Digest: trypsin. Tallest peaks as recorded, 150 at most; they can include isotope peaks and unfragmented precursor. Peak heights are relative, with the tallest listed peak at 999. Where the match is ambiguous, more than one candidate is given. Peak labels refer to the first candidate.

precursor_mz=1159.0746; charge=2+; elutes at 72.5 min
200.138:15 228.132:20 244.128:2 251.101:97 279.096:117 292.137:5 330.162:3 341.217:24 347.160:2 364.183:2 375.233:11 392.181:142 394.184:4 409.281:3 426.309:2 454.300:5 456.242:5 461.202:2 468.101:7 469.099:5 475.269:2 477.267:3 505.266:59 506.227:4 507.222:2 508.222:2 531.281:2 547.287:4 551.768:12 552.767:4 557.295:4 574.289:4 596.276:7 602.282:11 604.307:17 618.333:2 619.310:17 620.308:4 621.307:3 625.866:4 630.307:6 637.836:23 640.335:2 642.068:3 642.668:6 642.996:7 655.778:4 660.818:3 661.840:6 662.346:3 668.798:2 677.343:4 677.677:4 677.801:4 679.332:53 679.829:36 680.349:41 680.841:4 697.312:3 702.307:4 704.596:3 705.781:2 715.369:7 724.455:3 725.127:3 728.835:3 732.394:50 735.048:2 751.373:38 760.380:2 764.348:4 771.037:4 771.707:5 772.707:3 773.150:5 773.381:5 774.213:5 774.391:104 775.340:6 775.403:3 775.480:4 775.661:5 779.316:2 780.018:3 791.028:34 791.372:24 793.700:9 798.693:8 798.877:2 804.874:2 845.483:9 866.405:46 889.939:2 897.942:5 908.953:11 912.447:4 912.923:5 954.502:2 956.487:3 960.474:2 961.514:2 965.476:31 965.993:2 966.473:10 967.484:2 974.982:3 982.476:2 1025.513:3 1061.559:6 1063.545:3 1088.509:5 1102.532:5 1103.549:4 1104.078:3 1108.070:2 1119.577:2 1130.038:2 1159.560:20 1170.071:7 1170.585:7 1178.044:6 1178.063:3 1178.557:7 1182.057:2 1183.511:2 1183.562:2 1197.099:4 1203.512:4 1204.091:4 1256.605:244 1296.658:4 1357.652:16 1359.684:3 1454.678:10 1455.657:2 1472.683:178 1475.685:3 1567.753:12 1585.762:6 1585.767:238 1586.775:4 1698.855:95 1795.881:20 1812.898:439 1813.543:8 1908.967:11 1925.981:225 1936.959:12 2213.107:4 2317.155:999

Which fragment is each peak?
y3 +VTR	375.233
y5 +GD	547.287
y6 +G	604.307
y7 +F	751.373
y8 +D	866.405
y9 +V	965.476
y10 +H	1102.532
y10²⁺	551.768
y12 +PG	1256.605
y13 +T	1357.652
y13²⁺	679.332
y14 +D	1472.683
y15 +I	1585.767
y16 +L	1698.855
y17 +N	1812.898
y18 +I	1925.981
b2 +DY	279.096
b3 +L	392.181
b4 +I	505.266
b5 +N	619.310
b6 +L	732.394
b7 +I	845.483
b9 +DT	1061.559
y14-H2O	1454.678
y14-NH3	1455.657
y15-H2O	1567.753
y17-NH3	1795.881
y17-H2O²⁺	897.942
y18-NH3	1908.967
y18-H2O²⁺	954.502
b5-NH3	602.282
b6-NH3	715.369
a2	251.101
a3	364.183
prec	2317.155
int(LIN)	341.217
int(LINL)	454.300
b5 13C	620.308
b5 13C2	621.307
y13²⁺ 13C	679.829
y9 13C	966.473
y9 13C2	967.484
y15 13C	1586.775

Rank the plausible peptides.
DYLINLIDTPGHVDFGGDVTR
Chance of being right: 0.99